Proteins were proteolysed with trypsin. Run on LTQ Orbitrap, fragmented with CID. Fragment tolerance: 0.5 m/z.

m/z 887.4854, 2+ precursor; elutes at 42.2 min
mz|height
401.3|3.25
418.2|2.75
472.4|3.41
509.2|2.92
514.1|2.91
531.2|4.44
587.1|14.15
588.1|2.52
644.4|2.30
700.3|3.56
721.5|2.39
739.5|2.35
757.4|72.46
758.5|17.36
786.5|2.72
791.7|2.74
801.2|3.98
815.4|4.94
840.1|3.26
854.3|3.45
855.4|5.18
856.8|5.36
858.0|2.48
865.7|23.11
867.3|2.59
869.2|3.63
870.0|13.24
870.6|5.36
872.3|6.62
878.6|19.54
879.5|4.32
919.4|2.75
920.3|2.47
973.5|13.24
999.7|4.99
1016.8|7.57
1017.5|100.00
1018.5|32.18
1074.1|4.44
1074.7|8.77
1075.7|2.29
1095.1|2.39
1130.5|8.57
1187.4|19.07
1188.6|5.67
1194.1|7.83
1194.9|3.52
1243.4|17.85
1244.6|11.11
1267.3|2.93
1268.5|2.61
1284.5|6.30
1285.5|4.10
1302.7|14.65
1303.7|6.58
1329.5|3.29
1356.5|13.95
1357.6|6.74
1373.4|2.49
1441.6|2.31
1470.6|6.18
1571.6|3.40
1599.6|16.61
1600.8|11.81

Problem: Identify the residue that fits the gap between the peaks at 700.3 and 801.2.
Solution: For a gap of 100.9, the match is threonine (T), with residue mass 101.0.

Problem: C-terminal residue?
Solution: Arginine, symbol R.

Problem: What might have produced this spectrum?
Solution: AMLRDLTTDLLINER
Conf.: 99%

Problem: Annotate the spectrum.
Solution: 418.2: y3+, 531.2: y4+, 644.4: y5+, 757.4: y6+, 872.3: y7+, 973.5: y8+, 1187.4: y10+, 1302.7: y11+, 786.5: y13++, 587.1: b5+, 700.3: b6+, 801.2: b7+, 1017.5: b9+, 1130.5: b10+, 1243.4: b11+, 1356.5: b12+, 1470.6: b13+, 1599.6: b14+, 514.1: y4-NH3+, 854.3: y7-H2O+, 855.4: y7-NH3+, 1284.5: y11-H2O+, 1441.6: y12-NH3+, 878.6: precursor-H2O++, 588.1: b5+ isotope, 758.5: y6+ isotope, 1018.5: b9+ isotope, 1188.6: y10+ isotope, 1244.6: b11+ isotope, 1303.7: y11+ isotope, 1357.6: b12+ isotope

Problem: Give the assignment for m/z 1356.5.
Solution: At m/z 1356.5: b12+, corresponding to the first 12 residues (AMLRDLTTDLLI), charge 1+.